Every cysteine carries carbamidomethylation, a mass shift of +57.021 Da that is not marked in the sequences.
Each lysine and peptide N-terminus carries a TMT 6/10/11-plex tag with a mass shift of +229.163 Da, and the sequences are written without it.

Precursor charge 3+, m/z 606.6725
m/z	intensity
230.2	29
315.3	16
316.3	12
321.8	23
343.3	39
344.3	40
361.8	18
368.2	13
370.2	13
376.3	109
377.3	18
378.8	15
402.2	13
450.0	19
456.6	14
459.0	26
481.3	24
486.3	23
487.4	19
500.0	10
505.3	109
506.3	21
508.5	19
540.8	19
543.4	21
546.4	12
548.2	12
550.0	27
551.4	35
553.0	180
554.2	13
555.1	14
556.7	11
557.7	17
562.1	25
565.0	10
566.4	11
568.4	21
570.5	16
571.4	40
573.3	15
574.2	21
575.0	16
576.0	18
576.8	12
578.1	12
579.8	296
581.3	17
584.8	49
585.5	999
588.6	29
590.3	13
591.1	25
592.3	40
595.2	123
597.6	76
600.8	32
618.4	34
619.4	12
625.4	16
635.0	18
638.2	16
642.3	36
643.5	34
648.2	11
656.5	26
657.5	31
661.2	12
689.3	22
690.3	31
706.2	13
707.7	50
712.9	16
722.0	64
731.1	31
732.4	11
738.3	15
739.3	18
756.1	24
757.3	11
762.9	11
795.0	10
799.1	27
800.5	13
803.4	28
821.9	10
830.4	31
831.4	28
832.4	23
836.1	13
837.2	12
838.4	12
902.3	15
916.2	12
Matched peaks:
- 376.3: y1+
- 505.3: y2+
- 642.3: y3+
- 343.3: b1+
- 543.4: b3+
- 656.5: b4+
- 803.4: b5+
- 657.5: b9++
- 722.0: b10++
- 579.8: b8-H2O++
- 377.3: y1+ M+1
- 506.3: y2+ M+1
Ranked matches: {"LLSLM[+15.9949]VCNHEK": 0.99}
Modifications: oxidation on M5 | Elemental formula: C73[13C]8H138N18[15N]2O22S2 | Bonds covered: 7 of 10 | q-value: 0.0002 | Observed mass: 1816.996 Da | Residues whose order the peaks leave open: L2-S3, V6-N8

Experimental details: This one is from Homo sapiens. Recorded for this sample: run type: fraction series; material: hiPSC-derived pancreatic endocrine cells and adult pancreatic islets (mixed in TMT pool); extract: basic pH reversed-phase peptide fraction. Digestion protease: trypsin. Fragmentation by CID; spectra measured on Orbitrap Fusion. Expect fragment mass errors of up to 0.5 m/z.